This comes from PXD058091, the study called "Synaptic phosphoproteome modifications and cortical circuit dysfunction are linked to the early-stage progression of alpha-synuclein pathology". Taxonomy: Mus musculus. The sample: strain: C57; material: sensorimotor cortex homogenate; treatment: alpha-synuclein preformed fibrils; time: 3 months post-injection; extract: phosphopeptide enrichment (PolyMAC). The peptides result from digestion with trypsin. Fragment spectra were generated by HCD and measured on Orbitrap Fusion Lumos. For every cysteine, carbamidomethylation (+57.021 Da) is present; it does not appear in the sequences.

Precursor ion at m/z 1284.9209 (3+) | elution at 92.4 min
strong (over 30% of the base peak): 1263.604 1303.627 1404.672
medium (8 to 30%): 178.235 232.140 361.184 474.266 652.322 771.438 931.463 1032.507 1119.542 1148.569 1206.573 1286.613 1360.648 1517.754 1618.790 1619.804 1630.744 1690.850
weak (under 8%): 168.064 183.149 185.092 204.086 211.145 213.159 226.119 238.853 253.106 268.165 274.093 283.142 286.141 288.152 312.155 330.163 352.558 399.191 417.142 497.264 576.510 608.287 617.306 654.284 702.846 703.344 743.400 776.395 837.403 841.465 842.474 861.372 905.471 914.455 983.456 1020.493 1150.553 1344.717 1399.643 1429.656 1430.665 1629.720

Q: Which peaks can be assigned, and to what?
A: 232.140: y2, 361.184: y3, 474.266: y4, 771.438: y7, 931.463: y8, 1032.507: y9, 1119.542: y10, 1206.573: y11, 1303.627: y12, 652.322: y12++, 1404.672: y13, 702.846: y13++, 1517.754: y14, 1618.790: y15, 330.163: b3, 1148.569: b10, 1263.604: b11, 1360.648: b12, 1286.613: y12-NH3, 312.155: b3-H2O, 1429.656: b13-H3PO4, 183.149: internal PL-CO, 185.092: internal PS, 211.145: internal PL, 268.165: internal PLG, 286.141: internal TPS, 288.152: internal SVT, 703.344: y13++ isotope, 1430.665: b13-H3PO4 isotope, 1619.804: y15 isotope

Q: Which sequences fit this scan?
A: {"LSEMSVTLMRDPS[Phospho]MS[Phospho]PLGAATLTPSSTCPSLIEGR": "90%"}

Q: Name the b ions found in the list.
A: b3, b10, b11 and b12.

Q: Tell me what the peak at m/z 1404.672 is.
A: m/z: 1404.672 | Ion: y13 | Description: the last 13 residues (TPSSTCPSLIEGR), charge 1+

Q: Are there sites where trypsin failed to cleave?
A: 1 missed: after R10.

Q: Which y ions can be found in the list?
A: y2, y3, y4, y7, y8, y9, y10, y11, y12, y13, y14 and y15.